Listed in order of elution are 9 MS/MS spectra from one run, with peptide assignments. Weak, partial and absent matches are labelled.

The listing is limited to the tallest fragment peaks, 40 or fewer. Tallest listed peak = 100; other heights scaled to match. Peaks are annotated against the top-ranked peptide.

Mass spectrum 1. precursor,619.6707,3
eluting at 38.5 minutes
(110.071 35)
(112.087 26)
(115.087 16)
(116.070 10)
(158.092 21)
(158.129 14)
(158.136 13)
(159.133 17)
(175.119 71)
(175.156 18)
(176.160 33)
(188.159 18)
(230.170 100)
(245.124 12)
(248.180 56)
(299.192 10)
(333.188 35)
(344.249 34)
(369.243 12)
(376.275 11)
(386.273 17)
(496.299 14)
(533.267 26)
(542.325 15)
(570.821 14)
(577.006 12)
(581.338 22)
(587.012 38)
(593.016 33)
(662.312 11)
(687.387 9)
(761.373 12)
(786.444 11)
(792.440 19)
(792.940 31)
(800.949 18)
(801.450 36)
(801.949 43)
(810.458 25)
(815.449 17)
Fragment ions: 175.119 is y1; 333.188 is y3; 533.267 is y5; 662.312 is y6; 761.373 is y7; 386.273 is b1; 158.092 is y1-NH3; 245.124 is y2-NH3; 687.387 is y11-H3PO4^2+; 542.325 is b3-H3PO4; 587.012 is precursor-H3PO4^3+; 112.087 is Imm-R-NH3; 230.170 is intact tag
Proposed sequence: (+229.16)-RSS(+79.97)VK(+229.16)VEAEASR
Probability correct: 0.65
Competing matches: (+229.16)-RS(+79.97)SVK(+229.16)VEAEASR (confidence 0.35)

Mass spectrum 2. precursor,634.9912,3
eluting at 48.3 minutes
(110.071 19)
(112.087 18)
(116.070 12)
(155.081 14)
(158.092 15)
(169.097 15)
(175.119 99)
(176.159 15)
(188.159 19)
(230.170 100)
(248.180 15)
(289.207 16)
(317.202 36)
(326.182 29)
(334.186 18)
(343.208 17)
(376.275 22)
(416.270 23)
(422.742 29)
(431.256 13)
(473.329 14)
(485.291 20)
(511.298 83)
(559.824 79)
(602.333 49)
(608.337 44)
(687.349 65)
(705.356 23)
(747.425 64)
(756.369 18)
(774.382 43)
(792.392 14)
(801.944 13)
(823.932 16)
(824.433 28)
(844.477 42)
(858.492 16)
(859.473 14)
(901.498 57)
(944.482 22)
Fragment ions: 175.119 is y1; 343.208 is y3; 511.298 is y5; 431.256 is y8^2+; 559.824 is y11^2+; 317.202 is b1; 416.270 is b2; 158.092 is y1-NH3; 326.182 is y3-NH3; 747.425 is y7-NH3; 844.477 is y8-NH3; 422.742 is y8-NH3^2+; 901.498 is y9-NH3; 608.337 is y12-H2O^2+; 485.291 is b3-H3PO4; 687.349 is b5-H3PO4; 774.382 is b6-H3PO4; 944.482 is b8-H3PO4; 289.207 is a1; 602.333 is precursor-H3PO4^3+; 155.081 is GP internal; 169.097 is PA internal; 112.087 is Imm-R-NH3; 230.170 is intact tag
Proposed sequence: (+229.16)-SVS(+79.97)SDSLGPPRPAPAR
Probability correct: 0.65
Competing matches: (+229.16)-SVSS(+79.97)DSLGPPRPAPAR (confidence 0.20); (+229.16)-SVSSDS(+79.97)LGPPRPAPAR (confidence 0.15)

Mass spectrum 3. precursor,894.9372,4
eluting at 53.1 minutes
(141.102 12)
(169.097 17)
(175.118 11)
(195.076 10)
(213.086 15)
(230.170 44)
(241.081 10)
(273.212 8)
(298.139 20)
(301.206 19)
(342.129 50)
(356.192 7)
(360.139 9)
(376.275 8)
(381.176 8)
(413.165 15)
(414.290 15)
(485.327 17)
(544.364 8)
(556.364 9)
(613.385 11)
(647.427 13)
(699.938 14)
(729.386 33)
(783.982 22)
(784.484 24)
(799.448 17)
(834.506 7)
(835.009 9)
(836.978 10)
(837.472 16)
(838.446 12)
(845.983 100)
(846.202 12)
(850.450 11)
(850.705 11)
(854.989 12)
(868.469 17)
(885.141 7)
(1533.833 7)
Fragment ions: 175.118 is y1; 729.386 is y7; 301.206 is b1; 414.290 is b2; 485.327 is b3; 556.364 is b4; 613.385 is b5; 799.448 is b7; 356.192 is y3-NH3; 850.450 is y18-H3PO4^2+; 868.469 is b8-H3PO4; 273.212 is a1; 342.129 is TEE-H2O internal; 360.139 is TEE internal; 230.170 is intact tag
Proposed sequence: (+229.16)-ALAAGADS(+79.97)PK(+229.16)TEEARPSPAPGPGT(+79.97)PTGTPTR
Probability correct: 0.50
Competing matches: (+229.16)-ALAAGADS(+79.97)PK(+229.16)TEEARPS(+79.97)PAPGPGTPTGTPTR (confidence 0.20); (+229.16)-ALAAGADSPK(+229.16)TEEARPS(+79.97)PAPGPGT(+79.97)PTGTPTR (confidence 0.10)

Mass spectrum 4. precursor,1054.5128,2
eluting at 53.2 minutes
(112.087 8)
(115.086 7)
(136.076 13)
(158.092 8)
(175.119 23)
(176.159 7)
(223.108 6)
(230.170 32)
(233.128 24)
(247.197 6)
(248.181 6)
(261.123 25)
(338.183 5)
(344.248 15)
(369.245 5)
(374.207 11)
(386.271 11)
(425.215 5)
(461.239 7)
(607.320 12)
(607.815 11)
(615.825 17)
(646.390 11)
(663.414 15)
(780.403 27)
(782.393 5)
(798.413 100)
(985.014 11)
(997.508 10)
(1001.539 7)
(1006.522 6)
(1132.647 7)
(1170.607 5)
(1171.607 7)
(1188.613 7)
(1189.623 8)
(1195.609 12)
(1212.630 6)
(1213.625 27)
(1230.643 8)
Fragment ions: 175.119 is y1; 338.183 is y2; 386.271 is b1; 1230.643 is b8; 615.825 is b8^2+; 158.092 is y1-NH3; 780.403 is y6-H3PO4; 1001.539 is b6-NH3; 1212.630 is b8-H2O; 1213.625 is b8-NH3; 374.207 is PYL internal; 112.087 is Imm-R-NH3; 136.076 is Imm-Y; 230.170 is intact tag
Proposed sequence: (+229.16)-RYRSPEPDPYLS(+79.97)YR
Probability correct: 0.85
Theoretical neutral mass: 2107.0091 Da

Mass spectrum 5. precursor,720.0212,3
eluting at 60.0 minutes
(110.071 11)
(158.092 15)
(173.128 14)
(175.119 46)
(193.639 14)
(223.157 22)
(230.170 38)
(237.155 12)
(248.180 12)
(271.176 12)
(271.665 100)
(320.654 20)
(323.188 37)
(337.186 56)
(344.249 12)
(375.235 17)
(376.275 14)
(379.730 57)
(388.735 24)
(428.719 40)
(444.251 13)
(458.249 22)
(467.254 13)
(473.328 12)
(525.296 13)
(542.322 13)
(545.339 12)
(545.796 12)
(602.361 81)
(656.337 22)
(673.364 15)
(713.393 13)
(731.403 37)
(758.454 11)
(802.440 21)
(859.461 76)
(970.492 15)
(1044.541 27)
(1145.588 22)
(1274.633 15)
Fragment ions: 175.119 is y1; 375.235 is y3; 545.339 is y5; 602.361 is y6; 731.403 is y7; 802.440 is y8; 859.461 is y9; 1044.541 is y11; 1145.588 is y12; 1274.633 is y13; 193.639 is b1^2+; 237.155 is b2^2+; 320.654 is b3^2+; 158.092 is y1-NH3; 271.176 is y2-NH3; 713.393 is y7-H2O; 970.492 is y10-NH3; 542.322 is b3-H3PO4; 271.665 is b3-H3PO4^2+; 673.364 is b4-H3PO4; 337.186 is b4-H3PO4^2+; 458.249 is b6-H3PO4^2+; 230.170 is intact tag
Proposed sequence: (+229.16)-RSS(+79.97)MIETGQGAEGGLSLR
Probability correct: 0.95
Competing matches: (+229.16)-RS(+79.97)SMIETGQGAEGGLSLR (confidence 0.05)
Theoretical neutral mass: 2157.0452 Da

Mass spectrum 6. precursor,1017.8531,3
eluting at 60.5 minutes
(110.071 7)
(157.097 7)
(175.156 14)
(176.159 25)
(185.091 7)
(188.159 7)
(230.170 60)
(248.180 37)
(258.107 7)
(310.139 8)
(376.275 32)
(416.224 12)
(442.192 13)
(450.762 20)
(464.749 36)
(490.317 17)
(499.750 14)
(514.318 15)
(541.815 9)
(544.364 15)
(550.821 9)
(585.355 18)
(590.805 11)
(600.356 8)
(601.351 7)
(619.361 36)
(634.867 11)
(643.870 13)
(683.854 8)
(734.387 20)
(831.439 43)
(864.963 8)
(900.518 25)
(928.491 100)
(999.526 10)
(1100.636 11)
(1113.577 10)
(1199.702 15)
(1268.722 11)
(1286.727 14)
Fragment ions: 376.275 is y1; 490.317 is y2; 619.361 is y3; 734.387 is y4; 831.439 is y5; 416.224 is y5^2+; 928.491 is y6; 464.749 is y6^2+; 999.526 is y7; 1113.577 is y8; 499.750 is b4^2+; 601.351 is y3-H2O; 900.518 is b4-H3PO4; 450.762 is b4-H3PO4^2+; 1100.636 is b6-H3PO4; 550.821 is b6-H3PO4^2+; 590.805 is b6-H2O^2+; 1199.702 is b7-H3PO4; 600.356 is b7-H3PO4^2+; 1286.727 is b8-H3PO4; 643.870 is b8-H3PO4^2+; 683.854 is b8-H2O^2+; 157.097 is SP-CO internal; 185.091 is SP internal; 258.107 is QE internal; 310.139 is PPD internal; 442.192 is PSQE internal; 230.170 is intact tag
Proposed sequence: (+229.16)-S(+79.97)K(+229.16)EDVTVSPSQEINAPPDENK(+229.16)
Probability correct: 0.99
Theoretical neutral mass: 3050.5418 Da

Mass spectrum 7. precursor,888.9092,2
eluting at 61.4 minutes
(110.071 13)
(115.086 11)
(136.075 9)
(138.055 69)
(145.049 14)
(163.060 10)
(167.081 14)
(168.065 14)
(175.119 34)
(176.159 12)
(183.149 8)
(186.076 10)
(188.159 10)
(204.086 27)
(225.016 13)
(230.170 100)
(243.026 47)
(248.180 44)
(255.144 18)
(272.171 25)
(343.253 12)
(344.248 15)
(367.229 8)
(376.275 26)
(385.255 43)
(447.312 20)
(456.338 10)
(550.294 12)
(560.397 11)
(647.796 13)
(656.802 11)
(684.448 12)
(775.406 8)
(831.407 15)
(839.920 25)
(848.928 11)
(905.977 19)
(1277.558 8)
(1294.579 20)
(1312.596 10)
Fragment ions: 175.119 is y1; 272.171 is y2; 385.255 is y3; 1277.558 is b7; 255.144 is y2-NH3; 1294.579 is b8-H3PO4; 647.796 is b8-H3PO4^2+; 839.920 is precursor-H3PO4^2+; 136.075 is Imm-Y; 230.170 is intact tag
Proposed sequence: (+229.16)-RQS(+79.97)C(+57.02)YLC(+57.02)DLPR
Probability correct: 0.90
Theoretical neutral mass: 1775.8051 Da

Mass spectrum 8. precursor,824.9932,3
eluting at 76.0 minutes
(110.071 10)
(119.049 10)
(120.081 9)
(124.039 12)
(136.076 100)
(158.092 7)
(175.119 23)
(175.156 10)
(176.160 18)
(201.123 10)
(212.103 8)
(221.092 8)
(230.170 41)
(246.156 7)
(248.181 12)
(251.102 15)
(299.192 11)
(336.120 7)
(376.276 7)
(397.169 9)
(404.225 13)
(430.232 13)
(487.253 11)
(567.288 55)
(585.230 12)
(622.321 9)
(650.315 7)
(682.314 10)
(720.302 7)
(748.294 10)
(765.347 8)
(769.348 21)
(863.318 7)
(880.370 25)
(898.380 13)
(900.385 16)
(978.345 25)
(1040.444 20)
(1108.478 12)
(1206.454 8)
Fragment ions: 175.119 is y1; 246.156 is y2; 404.225 is y4; 567.288 is y5; 682.314 is y6; 769.348 is y7; 900.385 is y8; 397.169 is b1; 585.230 is b3; 748.294 is b4; 863.318 is b5; 978.345 is b6; 1206.454 is b8; 158.092 is y1-NH3; 1040.444 is y10-CH4SO; 430.232 is b2-H3PO4; 487.253 is b3-H3PO4; 650.315 is b4-H3PO4; 765.347 is b5-H3PO4; 880.370 is b6-H3PO4; 1108.478 is b8-H3PO4; 720.302 is a4; 221.092 is GY internal; 336.120 is GYD internal; 136.076 is Imm-Y; 230.170 is intact tag
Proposed sequence: (+229.16)-S(+79.97)MGYDDLDYGM(+15.99)MSDYGTAR
Probability correct: 0.99
Theoretical neutral mass: 2471.9524 Da

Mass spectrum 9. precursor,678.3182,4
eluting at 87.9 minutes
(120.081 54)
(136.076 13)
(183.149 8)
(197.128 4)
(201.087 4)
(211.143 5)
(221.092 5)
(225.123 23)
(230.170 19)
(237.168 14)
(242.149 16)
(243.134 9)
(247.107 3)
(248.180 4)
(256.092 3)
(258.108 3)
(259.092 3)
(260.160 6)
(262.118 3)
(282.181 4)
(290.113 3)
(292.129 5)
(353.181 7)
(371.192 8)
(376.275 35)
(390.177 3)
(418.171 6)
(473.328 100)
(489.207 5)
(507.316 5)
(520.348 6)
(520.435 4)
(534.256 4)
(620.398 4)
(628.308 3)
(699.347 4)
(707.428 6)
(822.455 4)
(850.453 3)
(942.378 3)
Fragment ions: 376.275 is y1; 473.328 is y2; 237.168 is y2^2+; 620.398 is y3; 707.428 is y4; 822.455 is y5; 243.134 is b2; 371.192 is b3; 534.256 is b4; 225.123 is b2-H2O; 353.181 is b3-H2O; 183.149 is PL-CO internal; 201.087 is AE internal; 211.143 is PL internal; 221.092 is YG internal; 242.149 is LQ internal; 258.108 is GAE internal; 259.092 is EE internal; 282.181 is PLA internal; 292.129 is QY internal; 120.081 is Imm-F; 136.076 is Imm-Y; 230.170 is intact tag
Proposed sequence: (+42.01)-SLQYGAEET(+79.97)PLAGSYGAADSFPK(+229.16)
Probability correct: 0.60
Competing matches: (+42.01)-SLQYGAEETPLAGS(+79.97)YGAADSFPK(+229.16) (confidence 0.20); (+42.01)-SLQYGAEETPLAGSY(+79.97)GAADSFPK(+229.16) (confidence 0.10)

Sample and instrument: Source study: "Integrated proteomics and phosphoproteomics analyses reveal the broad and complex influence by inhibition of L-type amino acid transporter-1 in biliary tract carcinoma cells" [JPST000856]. Taxon: Homo sapiens. Conditions of this sample: strain: KKU-213; material: biliary tract cancer cells; extract: IMAC phosphopeptide enrichment. Digestion was done with trypsin. Recorded on Q Exactive.